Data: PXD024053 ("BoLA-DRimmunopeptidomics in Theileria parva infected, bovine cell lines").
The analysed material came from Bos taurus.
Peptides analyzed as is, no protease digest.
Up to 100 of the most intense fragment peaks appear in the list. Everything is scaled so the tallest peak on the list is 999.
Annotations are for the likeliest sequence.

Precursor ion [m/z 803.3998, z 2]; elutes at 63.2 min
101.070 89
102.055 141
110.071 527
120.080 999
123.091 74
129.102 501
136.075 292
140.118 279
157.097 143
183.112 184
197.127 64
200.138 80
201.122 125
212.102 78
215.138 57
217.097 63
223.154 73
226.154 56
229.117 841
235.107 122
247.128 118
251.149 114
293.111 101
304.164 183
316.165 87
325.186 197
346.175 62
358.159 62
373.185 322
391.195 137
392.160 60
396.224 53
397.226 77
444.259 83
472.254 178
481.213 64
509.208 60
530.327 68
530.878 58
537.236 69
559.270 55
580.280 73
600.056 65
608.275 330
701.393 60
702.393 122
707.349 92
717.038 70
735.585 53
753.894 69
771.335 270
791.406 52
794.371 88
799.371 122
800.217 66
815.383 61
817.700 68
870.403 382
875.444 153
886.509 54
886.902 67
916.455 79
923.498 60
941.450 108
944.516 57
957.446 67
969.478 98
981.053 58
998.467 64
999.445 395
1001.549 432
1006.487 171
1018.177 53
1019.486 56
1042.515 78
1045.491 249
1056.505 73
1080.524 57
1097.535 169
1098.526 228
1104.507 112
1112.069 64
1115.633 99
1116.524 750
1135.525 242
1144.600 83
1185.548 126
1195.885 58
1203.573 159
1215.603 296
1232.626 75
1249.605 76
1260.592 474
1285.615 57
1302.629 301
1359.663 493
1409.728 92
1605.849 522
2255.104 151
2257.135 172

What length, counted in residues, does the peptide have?
15 amino acid residues.

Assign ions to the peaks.
y2 247.128; y8 916.455; y9 1045.491; y10 1116.524; y11 1215.603; y12 1302.629; b2 157.097; b3 304.164; b4 391.195; b10 998.467; b11 1097.535; b12 1260.592; b13 1359.663; y2-H2O 229.117; y10-H2O 1098.526; y12-NH3 1285.615; b4-H2O 373.185; b5-H2O 472.254; a2 129.102; int(FS-H2O) 217.097; int(FS) 235.107; imm(E) 102.055; imm(H) 110.071; imm(F) 120.080; imm(Y) 136.075

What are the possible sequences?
{"GVFSVAENGHVYVEV": 0.99}

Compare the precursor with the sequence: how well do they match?
The error is +1.0 ppm, given a calculated m/z of 803.3990.

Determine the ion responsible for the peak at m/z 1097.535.
m/z: 1097.535 | Ion: b11 | Description: the first 11 residues (GVFSVAENGHV), charge 1+

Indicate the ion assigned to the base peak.
The annotation at m/z 120.080 is imm(F), which stands for the immonium ion of phenylalanine.